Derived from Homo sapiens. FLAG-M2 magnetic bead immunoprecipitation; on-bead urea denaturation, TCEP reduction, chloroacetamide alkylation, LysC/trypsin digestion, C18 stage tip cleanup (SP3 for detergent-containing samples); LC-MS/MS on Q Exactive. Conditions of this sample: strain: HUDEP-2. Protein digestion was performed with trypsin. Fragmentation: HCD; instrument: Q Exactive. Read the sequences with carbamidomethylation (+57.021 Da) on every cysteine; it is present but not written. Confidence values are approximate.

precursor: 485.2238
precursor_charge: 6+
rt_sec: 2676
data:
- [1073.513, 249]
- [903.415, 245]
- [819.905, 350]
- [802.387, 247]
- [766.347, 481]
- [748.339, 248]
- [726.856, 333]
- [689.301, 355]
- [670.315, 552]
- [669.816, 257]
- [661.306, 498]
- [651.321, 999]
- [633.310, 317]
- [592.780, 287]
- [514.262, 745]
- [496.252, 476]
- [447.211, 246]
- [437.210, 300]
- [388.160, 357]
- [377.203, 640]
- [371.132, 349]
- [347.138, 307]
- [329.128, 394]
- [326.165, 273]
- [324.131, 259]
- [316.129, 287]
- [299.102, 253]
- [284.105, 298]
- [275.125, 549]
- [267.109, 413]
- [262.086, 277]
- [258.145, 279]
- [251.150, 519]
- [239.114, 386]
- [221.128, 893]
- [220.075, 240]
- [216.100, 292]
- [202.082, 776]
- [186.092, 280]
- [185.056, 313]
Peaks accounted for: y3 +TEK at 377.203, y4 +H at 514.262, y5 +H at 651.321, y5(2+) at 326.165, y6 +N[Deamidated] at 766.347, y7 +H at 903.415, y9 +GL at 1073.513, y11(2+) +HE at 670.315, y11(3+) at 447.211, y12(2+) +L at 726.856, y14(2+) +SV at 819.905, b2 +SN at 202.082, b3 +W at 388.160, y2-18 at 258.145, y4-18 at 496.252, y5-18 at 633.310, y6-18 at 748.339, y10-18(2+) at 592.780, y11-18(2+) at 661.306, b2-17 at 185.056, b3-17 at 371.132, HT internal at 239.114, LH internal at 251.150, TC internal at 262.086, HE internal at 267.109, HH internal at 275.125, WE internal at 316.129, HEG internal at 324.131, CSV-18 internal at 329.128, CSV internal at 347.138
Possible sequences: {"SNWEAGNTFTCSVLHEGLHN[Deamidated]HHTEK": "90%"}
Chemical formula: C124H180N38O42S | Calculated mass: 2905.2838 Da | Precursor error: +5.3 ppm | Backbone bonds with an ion: 11 of 24 | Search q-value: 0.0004 | Measured neutral mass: 2905.299 Da | Residues the ladder does not order: S1-N2, E4-C11, S12-V13, H15-E16, G17-L18, T23-K25